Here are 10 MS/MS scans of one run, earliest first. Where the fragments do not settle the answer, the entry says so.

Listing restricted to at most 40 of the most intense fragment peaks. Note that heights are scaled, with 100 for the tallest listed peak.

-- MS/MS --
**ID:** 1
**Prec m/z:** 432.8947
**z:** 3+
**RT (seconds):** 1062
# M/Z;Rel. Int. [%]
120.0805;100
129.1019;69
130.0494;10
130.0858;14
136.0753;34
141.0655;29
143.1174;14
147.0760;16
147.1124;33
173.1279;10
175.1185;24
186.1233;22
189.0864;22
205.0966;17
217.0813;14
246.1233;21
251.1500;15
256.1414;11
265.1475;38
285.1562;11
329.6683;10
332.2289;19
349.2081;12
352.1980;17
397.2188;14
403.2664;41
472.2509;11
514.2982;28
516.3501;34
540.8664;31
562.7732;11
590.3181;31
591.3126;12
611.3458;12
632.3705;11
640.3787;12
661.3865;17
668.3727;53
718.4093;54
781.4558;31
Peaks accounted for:
120.0805: imm(F)
130.0494: y1-NH3
147.0760: y1
397.2188: y3
611.3458: y5
Rank 1: HKGSFETIHIQ [uncertain, 45%]; else other [uncertain, 55%]
Measured neutral mass: 1295.662 Da

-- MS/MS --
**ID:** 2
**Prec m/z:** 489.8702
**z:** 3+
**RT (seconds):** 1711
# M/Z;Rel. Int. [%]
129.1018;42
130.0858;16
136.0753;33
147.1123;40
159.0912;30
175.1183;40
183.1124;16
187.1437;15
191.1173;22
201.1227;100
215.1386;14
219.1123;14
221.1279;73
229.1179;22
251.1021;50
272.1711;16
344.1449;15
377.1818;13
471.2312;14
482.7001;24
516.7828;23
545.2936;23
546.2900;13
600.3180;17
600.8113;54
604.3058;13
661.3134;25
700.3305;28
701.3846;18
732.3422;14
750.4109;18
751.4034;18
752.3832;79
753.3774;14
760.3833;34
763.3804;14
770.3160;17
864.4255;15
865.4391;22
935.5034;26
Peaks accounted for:
159.0912: imm(W)
175.1183: y1
377.1818: y3
482.7001: y8++
770.3160: y6
Rank 1: ESTWGHDMFSDR [uncertain, 60%]; else other [uncertain, 40%]
Measured neutral mass: 1466.589 Da

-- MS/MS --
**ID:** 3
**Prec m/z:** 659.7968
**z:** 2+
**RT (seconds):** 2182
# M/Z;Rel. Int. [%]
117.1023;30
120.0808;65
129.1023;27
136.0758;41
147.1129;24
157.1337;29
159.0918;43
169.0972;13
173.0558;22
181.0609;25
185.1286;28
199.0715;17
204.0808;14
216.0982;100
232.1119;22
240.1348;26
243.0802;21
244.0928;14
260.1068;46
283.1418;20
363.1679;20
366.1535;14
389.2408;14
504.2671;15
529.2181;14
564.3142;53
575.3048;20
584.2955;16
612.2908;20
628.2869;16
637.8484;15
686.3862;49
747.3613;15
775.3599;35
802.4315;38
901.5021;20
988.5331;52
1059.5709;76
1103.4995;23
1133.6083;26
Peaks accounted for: no ion series assigned
Rank 1: unassigned
Measured neutral mass: 1317.579 Da

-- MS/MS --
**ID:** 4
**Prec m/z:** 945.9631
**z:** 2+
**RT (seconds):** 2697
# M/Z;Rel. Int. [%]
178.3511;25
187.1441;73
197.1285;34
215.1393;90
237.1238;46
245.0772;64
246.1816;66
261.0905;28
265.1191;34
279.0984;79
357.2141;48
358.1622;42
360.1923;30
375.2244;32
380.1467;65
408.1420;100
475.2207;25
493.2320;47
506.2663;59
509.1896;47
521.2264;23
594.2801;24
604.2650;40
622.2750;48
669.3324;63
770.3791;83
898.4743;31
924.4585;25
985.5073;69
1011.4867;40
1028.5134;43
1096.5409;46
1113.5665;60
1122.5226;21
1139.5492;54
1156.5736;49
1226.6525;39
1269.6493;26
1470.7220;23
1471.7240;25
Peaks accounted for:
187.1441: a2
197.1285: b2-H2O
215.1393: b2
237.1238: internal-TY-CO
245.0772: internal-DE
246.1816: y2
261.0905: internal-ME
265.1191: internal-TY
279.0984: internal-YD
357.2141: y3-H2O
358.1622: internal-DEI
360.1923: b3-H2O
375.2244: y3
380.1467: internal-TYD
408.1420: internal-YDE
475.2207: b4-H2O
493.2320: b4
506.2663: y4
509.1896: internal-TYDE
521.2264: internal-YDEI
594.2801: a5
604.2650: b5-H2O
622.2750: b5
669.3324: y5
770.3791: y6
924.4585: y7-NH3
1011.4867: y8-NH3
1028.5134: y8
1139.5492: y9-NH3
1156.5736: y9
1269.6493: y10
Rank 1: LTYDEIQSK(+43.01)TYMEVK [favoured, 70%]; else other [outside chance, 30%]
Measured neutral mass: 1889.912 Da

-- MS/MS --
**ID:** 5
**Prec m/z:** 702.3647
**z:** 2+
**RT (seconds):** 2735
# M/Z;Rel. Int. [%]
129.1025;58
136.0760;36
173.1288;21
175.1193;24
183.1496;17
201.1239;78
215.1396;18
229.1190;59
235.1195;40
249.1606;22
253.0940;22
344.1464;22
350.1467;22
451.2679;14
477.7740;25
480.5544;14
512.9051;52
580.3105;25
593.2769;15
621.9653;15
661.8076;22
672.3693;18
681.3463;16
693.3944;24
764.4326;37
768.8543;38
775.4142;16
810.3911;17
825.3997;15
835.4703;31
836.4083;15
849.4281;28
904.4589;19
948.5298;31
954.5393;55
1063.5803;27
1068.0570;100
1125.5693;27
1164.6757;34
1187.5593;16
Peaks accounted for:
173.1288: a2
175.1193: y1
201.1239: b2
775.4142: y7
904.4589: y8
Rank 1: TVDAIEGVDVMVR [favoured, 65%]; else other [outside chance, 35%]
Measured neutral mass: 1402.715 Da

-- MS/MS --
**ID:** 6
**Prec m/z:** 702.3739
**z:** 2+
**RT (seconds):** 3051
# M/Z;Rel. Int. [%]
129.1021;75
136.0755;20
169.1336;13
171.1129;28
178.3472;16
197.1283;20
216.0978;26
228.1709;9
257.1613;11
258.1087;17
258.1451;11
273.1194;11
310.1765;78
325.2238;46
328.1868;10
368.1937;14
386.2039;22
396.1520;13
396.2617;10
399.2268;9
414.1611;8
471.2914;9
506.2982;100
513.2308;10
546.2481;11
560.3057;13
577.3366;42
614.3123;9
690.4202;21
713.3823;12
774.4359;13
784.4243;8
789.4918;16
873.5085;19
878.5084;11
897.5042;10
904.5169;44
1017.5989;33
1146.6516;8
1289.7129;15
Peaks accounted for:
129.1021: y1-H2O
228.1709: y2-H2O
258.1087: b2
414.1611: b4-H2O
513.2308: b5-H2O
560.3057: y5
774.4359: y7
873.5085: y8
1146.6516: y11
Rank 1: (+43.01)-DVSSVVTIGQEVK [outside chance, 35%]; else other [favoured, 65%]
Measured neutral mass: 1402.733 Da

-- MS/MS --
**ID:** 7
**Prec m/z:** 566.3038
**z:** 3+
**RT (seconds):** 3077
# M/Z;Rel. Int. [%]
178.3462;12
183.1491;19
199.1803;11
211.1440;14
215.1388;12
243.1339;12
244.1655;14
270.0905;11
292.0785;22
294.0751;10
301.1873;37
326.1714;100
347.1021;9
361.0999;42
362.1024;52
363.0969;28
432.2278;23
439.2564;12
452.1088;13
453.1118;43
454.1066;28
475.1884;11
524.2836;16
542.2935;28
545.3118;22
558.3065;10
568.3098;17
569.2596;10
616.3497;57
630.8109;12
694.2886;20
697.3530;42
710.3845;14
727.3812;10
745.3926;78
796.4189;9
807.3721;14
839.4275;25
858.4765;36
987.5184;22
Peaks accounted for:
244.1655: y2
301.1873: y3
432.2278: y4
524.2836: b5-H2O
542.2935: b5
545.3118: y5
569.2596: internal-PSSPAE
616.3497: y6
710.3845: b7
745.3926: y7
839.4275: b8
858.4765: y8
987.5184: y9
Rank 1: (+43.01)-VKPSSPAELEALMGPK [uncertain, 60%]; else VK(+43.01)PSSPAELEALMGPK [outside chance, 10%]; else other [outside chance, 30%]
Measured neutral mass: 1695.890 Da

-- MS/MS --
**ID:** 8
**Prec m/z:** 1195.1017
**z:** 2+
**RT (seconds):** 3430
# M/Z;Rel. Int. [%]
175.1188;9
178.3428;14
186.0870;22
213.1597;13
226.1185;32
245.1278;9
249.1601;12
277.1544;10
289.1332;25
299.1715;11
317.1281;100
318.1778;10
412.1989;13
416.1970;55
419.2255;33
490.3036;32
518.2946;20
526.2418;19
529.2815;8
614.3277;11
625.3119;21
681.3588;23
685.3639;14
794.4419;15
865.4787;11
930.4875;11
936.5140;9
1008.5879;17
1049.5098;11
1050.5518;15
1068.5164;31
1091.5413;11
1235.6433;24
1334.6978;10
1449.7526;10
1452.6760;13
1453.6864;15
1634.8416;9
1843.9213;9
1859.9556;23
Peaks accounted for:
186.0870: b2
213.1597: internal-VL
226.1185: internal-PQ
249.1601: internal-LY-CO
277.1544: internal-LY
289.1332: a3
317.1281: b3
318.1778: y3
412.1989: internal-PQW
416.1970: b4
419.2255: y4
518.2946: y5
526.2418: internal-PQWN
529.2815: b5
625.3119: internal-PQWNV
681.3588: y6
794.4419: y7
865.4787: y8
936.5140: y9
1050.5518: y10
1235.6433: y12
1334.6978: y13
1634.8416: y15
1859.9556: y17
Rank 1: NAMVLPQWNVNANAALYVTNGK at M+1 [uncertain, 50%]; else NAMVLPQWN(+0.98)VNANAALYVTNGK [outside chance, 30%]; else NAMVLPQ(+0.98)WNVNANAALYVTNGK [outside chance, 10%]
Measured neutral mass: 2388.189 Da (M+1 peak)

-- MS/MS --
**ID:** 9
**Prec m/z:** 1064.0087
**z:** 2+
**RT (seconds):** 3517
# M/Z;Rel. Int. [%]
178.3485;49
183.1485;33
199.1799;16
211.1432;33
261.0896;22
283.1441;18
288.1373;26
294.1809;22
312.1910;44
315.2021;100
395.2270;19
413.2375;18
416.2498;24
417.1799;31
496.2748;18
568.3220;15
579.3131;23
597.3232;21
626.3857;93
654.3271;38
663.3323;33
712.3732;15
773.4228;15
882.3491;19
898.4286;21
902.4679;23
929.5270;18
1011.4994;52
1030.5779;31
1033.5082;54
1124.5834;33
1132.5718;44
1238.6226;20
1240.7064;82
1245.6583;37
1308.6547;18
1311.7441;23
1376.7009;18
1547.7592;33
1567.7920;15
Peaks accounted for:
288.1373: b2
417.1799: b3
773.4228: y6
882.3491: b7
902.4679: y7
1033.5082: y8
1132.5718: y9
1245.6583: y10
1376.7009: y11
1547.7592: y13
Rank 1: (+43.01)-LMEYGNMLVMEQENVKR [uncertain, 60%]; else other [uncertain, 40%]
Measured neutral mass: 2126.003 Da

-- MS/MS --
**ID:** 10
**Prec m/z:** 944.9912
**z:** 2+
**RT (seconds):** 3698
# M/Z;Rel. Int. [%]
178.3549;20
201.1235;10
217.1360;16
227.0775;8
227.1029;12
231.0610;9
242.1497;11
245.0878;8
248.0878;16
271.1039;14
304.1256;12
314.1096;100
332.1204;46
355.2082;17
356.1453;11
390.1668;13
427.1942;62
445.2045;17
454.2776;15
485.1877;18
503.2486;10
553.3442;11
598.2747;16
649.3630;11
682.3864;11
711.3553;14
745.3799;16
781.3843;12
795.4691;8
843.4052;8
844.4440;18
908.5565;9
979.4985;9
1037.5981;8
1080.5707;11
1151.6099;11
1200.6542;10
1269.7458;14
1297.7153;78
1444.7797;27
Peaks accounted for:
201.1235: y2-NH3
227.0775: b2-H2O
245.0878: b2
304.1256: a3
314.1096: b3-H2O
332.1204: b3
355.2082: y3
390.1668: internal-PYE
427.1942: b4-H2O
445.2045: b4
454.2776: y4
503.2486: internal-PYEL
553.3442: y5
649.3630: y11++
682.3864: y6
745.3799: internal-PYELLE
795.4691: y7
908.5565: y8
1037.5981: y9
1200.6542: y10
1297.7153: y11
1444.7797: y12
Rank 1: (+43.01)-SNSLFPYELLEVVHAK [probable, 90%]
PTMs: carbamylation on the N-terminus
Mass error: -2.8 ppm
Explained intensity: 68%
Measured neutral mass: 1887.968 Da

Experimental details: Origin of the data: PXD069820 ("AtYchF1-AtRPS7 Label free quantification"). This sample is of Arabidopsis thaliana origin. Total protein from 11-day-old whole seedlings, chloroform-methanol precipitation, urea lysis, DTT/iodoacetamide, overnight tryptic digestion, C18 desalting; label-free LC-MS/MS on an Orbitrap Fusion Lumos. Sample details: material: whole seedlings; time: 11 days old. The protease used was trypsin. Acquisition details: instrument Orbitrap Fusion Lumos, fragmentation HCD.